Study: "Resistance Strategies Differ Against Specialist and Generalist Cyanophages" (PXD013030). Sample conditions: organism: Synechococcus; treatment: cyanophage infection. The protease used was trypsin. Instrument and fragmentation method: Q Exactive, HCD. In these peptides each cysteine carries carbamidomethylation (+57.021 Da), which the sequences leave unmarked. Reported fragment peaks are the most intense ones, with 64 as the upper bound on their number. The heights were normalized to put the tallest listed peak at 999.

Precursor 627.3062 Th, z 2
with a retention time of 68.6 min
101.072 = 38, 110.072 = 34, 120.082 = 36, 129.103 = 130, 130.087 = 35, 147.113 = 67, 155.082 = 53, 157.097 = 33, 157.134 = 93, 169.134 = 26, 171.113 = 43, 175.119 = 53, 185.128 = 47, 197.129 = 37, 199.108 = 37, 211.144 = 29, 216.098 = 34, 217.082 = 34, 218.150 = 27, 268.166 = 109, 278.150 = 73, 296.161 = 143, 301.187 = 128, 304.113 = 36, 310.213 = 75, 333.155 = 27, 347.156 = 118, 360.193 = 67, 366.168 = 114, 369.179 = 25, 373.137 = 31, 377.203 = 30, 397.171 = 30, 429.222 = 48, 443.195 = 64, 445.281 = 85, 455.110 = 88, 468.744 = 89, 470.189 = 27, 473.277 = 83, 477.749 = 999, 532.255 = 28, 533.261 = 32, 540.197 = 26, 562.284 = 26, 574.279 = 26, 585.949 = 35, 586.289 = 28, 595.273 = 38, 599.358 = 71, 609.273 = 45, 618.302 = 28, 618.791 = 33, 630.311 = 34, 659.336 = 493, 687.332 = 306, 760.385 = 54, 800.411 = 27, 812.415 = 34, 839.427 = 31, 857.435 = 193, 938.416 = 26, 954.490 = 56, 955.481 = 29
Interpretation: (pyro)-QSTPPTPGQTEK
ID confidence: near certain, 99%
Elemental formula: C53H84N14O21; Calculated monoisotopic mass: 1252.5935 Da; Error: +3.4 ppm; Observed mass: 1252.598 Da
Ion assignments:
101.072,imm(Q)
129.103,y1-H2O
130.087,y1-NH3
147.113,y1
155.082,int PG
171.113,int TP-CO
199.108,int TP
278.150,int TPP-H2O
296.161,int TPP
369.179,a4
377.203,y3
397.171,b4
429.222,y8 2+
468.744,y9-H2O 2+
477.749,y9 2+
562.284,y5
595.273,b6
618.302,prec-H2O 2+
618.791,prec-NH3 2+
659.336,y6
760.385,y7
839.427,y8-H2O
857.435,y8
954.490,y9